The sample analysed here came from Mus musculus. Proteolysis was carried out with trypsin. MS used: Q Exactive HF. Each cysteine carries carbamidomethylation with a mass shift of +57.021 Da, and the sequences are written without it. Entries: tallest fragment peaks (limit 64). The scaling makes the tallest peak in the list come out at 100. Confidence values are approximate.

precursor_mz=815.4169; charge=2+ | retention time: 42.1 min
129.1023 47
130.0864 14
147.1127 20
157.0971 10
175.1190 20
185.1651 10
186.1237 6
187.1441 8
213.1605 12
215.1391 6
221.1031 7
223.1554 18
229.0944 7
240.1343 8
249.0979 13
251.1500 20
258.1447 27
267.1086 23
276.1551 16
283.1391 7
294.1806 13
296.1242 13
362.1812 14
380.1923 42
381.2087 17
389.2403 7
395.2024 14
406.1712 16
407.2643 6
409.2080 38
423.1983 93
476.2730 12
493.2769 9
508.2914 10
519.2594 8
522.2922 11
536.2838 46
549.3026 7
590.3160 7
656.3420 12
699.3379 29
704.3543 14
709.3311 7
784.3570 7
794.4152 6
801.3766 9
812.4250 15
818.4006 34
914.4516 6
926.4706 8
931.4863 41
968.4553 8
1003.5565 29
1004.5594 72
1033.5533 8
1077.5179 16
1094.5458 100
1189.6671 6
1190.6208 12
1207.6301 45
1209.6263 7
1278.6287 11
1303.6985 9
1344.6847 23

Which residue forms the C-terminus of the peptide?
Residue: lysine (K).

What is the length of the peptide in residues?
It contains 13 residues.

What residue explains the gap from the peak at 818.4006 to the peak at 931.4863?
Delta = 113.0857; match: leucine or isoleucine (L/I) (residue mass 113.0841).

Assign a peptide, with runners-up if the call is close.
(carb)-LEHLYLNNNSIEK
Confidence: high
Close rivals: -

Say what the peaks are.
129.1023 is a1, 130.0864 is y1-17, 147.1127 is y1, 157.0971 is b1, 223.1554 is internal HL-28, 229.0944 is internal NN, 249.0979 is internal EH-18, 251.1500 is internal HL, 258.1447 is a2, 267.1086 is internal EH, 276.1551 is y2, 362.1812 is internal EHL-18, 380.1923 is internal EHL, 389.2403 is y3, 395.2024 is a3, 423.1983 is b3, 476.2730 is y4, 536.2838 is b4, 590.3160 is y5, 699.3379 is b5, 704.3543 is y6, 794.4152 is b6-18, 801.3766 is y7-17, 812.4250 is b6, 818.4006 is y7, 914.4516 is y8-17, 926.4706 is b7, 931.4863 is y8, 1077.5179 is y9-17, 1094.5458 is y9, 1190.6208 is y10-17, 1207.6301 is y10, 1344.6847 is y11

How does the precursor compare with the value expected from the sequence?
Compared with the calculated m/z (815.4152), the error amounts to +2.1 ppm.

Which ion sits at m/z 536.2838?
The identity of the m/z 536.2838 peak is b4: the first 4 residues (LEHL), charge 1+.